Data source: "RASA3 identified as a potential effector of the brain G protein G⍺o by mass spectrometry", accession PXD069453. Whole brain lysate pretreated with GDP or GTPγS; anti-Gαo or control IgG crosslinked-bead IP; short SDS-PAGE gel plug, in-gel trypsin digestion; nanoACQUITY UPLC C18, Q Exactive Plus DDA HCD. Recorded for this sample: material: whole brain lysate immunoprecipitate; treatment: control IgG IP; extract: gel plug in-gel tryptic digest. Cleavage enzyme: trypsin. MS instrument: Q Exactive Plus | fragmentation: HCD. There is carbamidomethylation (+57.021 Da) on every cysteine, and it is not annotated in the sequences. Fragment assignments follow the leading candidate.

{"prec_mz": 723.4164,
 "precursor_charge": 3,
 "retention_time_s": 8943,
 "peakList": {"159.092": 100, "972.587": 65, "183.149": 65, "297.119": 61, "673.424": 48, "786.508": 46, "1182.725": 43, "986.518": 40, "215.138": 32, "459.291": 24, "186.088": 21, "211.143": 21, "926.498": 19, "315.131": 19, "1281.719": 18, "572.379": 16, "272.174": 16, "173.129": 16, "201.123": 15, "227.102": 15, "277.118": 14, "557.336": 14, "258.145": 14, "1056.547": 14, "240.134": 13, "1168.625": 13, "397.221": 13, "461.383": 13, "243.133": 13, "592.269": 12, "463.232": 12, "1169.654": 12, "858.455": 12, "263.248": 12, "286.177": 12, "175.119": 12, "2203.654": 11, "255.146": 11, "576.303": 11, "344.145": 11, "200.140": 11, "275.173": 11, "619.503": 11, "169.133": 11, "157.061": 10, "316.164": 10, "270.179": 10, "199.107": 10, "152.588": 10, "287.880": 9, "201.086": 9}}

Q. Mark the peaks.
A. {"y2 +QK": 275.173, "y4 +AL": 459.291, "y5 +L": 572.379, "y6 +T": 673.424, "y7 +I": 786.508, "y8 +W": 972.587, "y10 +PL": 1182.725, "b2 +VT": 201.123, "b8": 858.455, "b9 +Q": 986.518, "y2-NH3": 258.145, "a2": 173.129, "int. PL-CO": 183.149, "int. PL": 211.143, "int. IT": 215.138, "int. TLA": 286.177, "int. PLW": 397.221, "W immonium": 159.092}

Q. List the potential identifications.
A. VTEKVETAQPLWITLALQK
How sure: 99%